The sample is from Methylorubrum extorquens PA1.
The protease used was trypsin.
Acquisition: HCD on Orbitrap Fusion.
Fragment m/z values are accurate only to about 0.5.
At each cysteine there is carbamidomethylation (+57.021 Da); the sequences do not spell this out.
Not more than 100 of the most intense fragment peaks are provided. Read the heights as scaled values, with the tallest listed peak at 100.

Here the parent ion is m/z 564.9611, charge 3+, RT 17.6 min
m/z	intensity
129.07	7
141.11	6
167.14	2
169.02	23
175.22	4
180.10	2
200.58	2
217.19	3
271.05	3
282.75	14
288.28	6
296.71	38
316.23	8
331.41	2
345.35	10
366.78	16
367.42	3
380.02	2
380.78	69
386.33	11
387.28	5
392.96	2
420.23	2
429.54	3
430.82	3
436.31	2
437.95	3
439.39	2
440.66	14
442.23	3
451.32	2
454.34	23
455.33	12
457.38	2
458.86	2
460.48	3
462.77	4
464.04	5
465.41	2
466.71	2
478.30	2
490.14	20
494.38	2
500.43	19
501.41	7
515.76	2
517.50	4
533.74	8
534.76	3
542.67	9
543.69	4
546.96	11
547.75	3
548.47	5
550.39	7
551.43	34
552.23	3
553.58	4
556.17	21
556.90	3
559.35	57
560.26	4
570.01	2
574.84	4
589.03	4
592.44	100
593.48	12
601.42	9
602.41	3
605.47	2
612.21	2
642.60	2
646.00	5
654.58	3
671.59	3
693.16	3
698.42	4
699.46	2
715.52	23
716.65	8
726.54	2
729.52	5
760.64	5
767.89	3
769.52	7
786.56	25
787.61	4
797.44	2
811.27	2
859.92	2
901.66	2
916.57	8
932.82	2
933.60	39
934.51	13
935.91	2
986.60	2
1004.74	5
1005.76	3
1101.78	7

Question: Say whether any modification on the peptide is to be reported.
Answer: No, none to report.

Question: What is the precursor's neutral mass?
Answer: In daltons, 1691.861, from (m/z − 1.00728) × 3.

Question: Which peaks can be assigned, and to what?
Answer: 175.22 -> y_1+ | 296.71 -> b_5++ | 345.35 -> b_6++ | 380.78 -> b_7++ | 386.33 -> y_3+ | 454.34 -> b_8++ | 490.14 -> b_9++ | 500.43 -> y_4+ | 501.41 -> y_4+ isotope | 546.96 -> b_10++ | 551.43 -> y_10++ | 559.35 -> p-H2O+++ | 592.44 -> b_5+ | 593.48 -> b_5+ isotope | 601.42 -> y_5+ | 602.41 -> y_5+ isotope | 654.58 -> b_12++ | 698.42 -> y_6-NH3+ | 699.46 -> y_6-NH3+ isotope | 715.52 -> y_6+ | 716.65 -> y_6+ isotope | 786.56 -> y_7+ | 787.61 -> y_7+ isotope | 933.60 -> y_8+ | 934.51 -> y_8+ isotope | 1004.74 -> y_9+ | 1005.76 -> y_9+ isotope | 1101.78 -> y_10+

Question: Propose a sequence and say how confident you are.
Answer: RLQGHPAFANTNPNR - 0.99

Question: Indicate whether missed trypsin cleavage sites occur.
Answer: Uncut after R1; total 1.